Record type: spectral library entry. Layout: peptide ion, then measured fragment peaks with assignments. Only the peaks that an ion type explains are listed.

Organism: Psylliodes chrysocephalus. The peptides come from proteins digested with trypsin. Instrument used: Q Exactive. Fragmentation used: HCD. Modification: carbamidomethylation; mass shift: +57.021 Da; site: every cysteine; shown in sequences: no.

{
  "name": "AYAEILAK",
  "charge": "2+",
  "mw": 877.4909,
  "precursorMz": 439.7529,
  "mz": [84.0451, 84.0813, 86.0969, 102.0549, 129.1023, 130.0863, 136.0757, 147.1127, 201.1234, 207.1127, 218.1499, 235.1073, 314.1706, 331.2328, 364.1496, 427.2545, 444.3184, 573.3577, 644.3974],
  "intensity": [54, 92, 442, 35, 168, 77, 762, 175, 88, 999, 111, 207, 133, 93, 46, 47, 60, 63, 302],
  "assignment": ["Imm-E-H2O", "Imm-K-NH3", "Imm-L/I", "Imm-E", "y1-H2O", "y1-NH3", "Imm-Y", "y1", "y2-NH3", "a2", "y2", "b2", "internal-AEI", "y3", "internal-YAE", "internal-AEIL", "y4", "y5", "y6"]
}
Assignment confidence: very high

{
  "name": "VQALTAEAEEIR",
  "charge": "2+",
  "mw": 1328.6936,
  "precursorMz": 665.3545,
  "mz": [101.0713, 102.0546, 157.1331, 175.1189, 185.1283, 200.1041, 200.1387, 211.1077, 228.1342, 282.1442, 286.1753, 288.2032, 299.1711, 313.1873, 384.2614, 412.2538, 417.2433, 542.7836, 546.2885, 606.8140, 617.3266, 656.3458, 656.8388, 746.3672, 817.4043, 918.4527, 1031.5380, 1084.5636, 1102.5739, 1213.6089],
  "intensity": [44, 33, 30, 122, 37, 64, 70, 303, 999, 43, 29, 146, 829, 61, 43, 57, 57, 37, 53, 148, 172, 28, 41, 211, 380, 782, 368, 70, 972, 59],
  "assignment": ["Imm-Q", "Imm-E", "internal-AL-CO", "y1", "internal-AL", "internal-QA", "a2", "b2-NH3", "b2", "b3-NH3", "internal-ALT", "y2", "b3", "internal-QAL", "a4", "b4", "y3", "y10-H2O(2+)", "y4", "y11-H2O(2+)", "y5", "precursor-H2O(2+)", "precursor-NH3(2+)", "y6", "y7", "y8", "y9", "y10-H2O", "y10", "y11-NH3"]
}
Assignment confidence: very high

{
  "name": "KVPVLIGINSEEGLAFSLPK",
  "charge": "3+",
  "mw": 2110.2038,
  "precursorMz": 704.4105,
  "mz": [147.1130, 226.1552, 228.1708, 242.1505, 244.1656, 300.1550, 310.2123, 357.2500, 423.2971, 424.2939, 444.2827, 480.3188, 537.3776, 591.3508, 593.4072, 622.4687, 650.4602, 662.3877, 707.4801, 775.4728, 820.5670, 832.4934, 934.6160, 961.5375, 1090.5796, 1177.6094, 1336.7499],
  "intensity": [140, 136, 157, 101, 999, 103, 398, 171, 300, 101, 254, 173, 176, 441, 137, 128, 290, 652, 340, 130, 236, 724, 129, 506, 128, 166, 113],
  "assignment": ["y1", "y2-H2O", "b2", "internal-GLA", "y2", "internal-EGL", "internal-PVL", "y3", "internal-PVLI", "b4", "y4", "internal-PVLIG", "b5", "y5", "internal-PVLIGI", "a6", "b6", "y6", "b7", "y7", "b8", "y8", "b9", "y9", "y10", "y11", "b13"]
}
Assignment confidence: very high

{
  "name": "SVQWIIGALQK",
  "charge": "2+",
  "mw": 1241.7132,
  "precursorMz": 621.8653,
  "mz": [86.0970, 101.0714, 129.1024, 130.0863, 147.1128, 159.0914, 159.1128, 171.1125, 187.1078, 199.1798, 200.1396, 227.1747, 228.1345, 242.1505, 257.1602, 258.1447, 275.1707, 315.1692, 355.2323, 370.2077, 388.2552, 428.2286, 459.2925, 501.2449, 516.3153, 629.3984, 742.4819, 928.5632, 1056.6190],
  "intensity": [959, 604, 220, 99, 235, 104, 999, 57, 702, 111, 106, 59, 165, 170, 74, 133, 131, 512, 61, 62, 142, 95, 76, 226, 576, 582, 426, 395, 99],
  "assignment": ["Imm-L/I", "Imm-Q", "y1-H2O", "y1-NH3", "y1", "Imm-W", "a2", "internal-IG", "b2", "internal-II-CO", "internal-VQ-CO", "internal-II", "internal-VQ", "internal-LQ", "y2-H2O", "y2-NH3", "y2", "b3", "internal-IIGA", "internal-GALQ", "y3", "internal-QWI", "y4", "b4", "y5", "y6", "y7", "y8", "y9"]
}
Assignment confidence: very high

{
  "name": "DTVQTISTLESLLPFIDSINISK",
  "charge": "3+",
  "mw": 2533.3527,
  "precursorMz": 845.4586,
  "mz": [189.0862, 199.0708, 201.1233, 217.0827, 217.1346, 228.1338, 229.1178, 234.1449, 245.1297, 298.1403, 316.1478, 358.2118, 431.2141, 444.2073, 461.2720, 473.2401, 527.2418, 545.2581, 560.2672, 567.3134, 623.8485, 640.3293, 658.3358, 661.3864, 745.3752, 776.4171, 828.4130, 889.4977, 941.4955, 942.4845, 959.4991, 995.5405, 1036.5736, 1037.5618, 1088.5540, 1116.5873, 1133.6201, 1157.5739, 1158.5558, 1246.7000],
  "intensity": [41, 63, 78, 76, 215, 61, 39, 69, 177, 183, 50, 50, 24, 43, 98, 83, 84, 97, 53, 387, 54, 177, 101, 90, 21, 135, 47, 165, 117, 56, 45, 41, 106, 40, 39, 44, 999, 87, 41, 86],
  "assignment": ["a2", "b2-H2O", "internal-TV", "b2", "internal-PF-CO", "internal-VQ", "internal-ID", "y2", "internal-PF", "b3-H2O", "b3", "internal-LPF", "internal-STLE", "b4", "y4", "internal-PFID", "b5-H2O", "b5", "internal-PFIDS", "y10(2+)", "y11(2+)", "b6-H2O", "b6", "y6", "b7", "y7", "b8-H2O", "y8", "b9-H2O", "b9-NH3", "b9", "y18(2+)", "y9", "y19-NH3(2+)", "b10", "y10-NH3", "y10", "b11-H2O", "b11-NH3", "y11"]
}
Assignment confidence: very high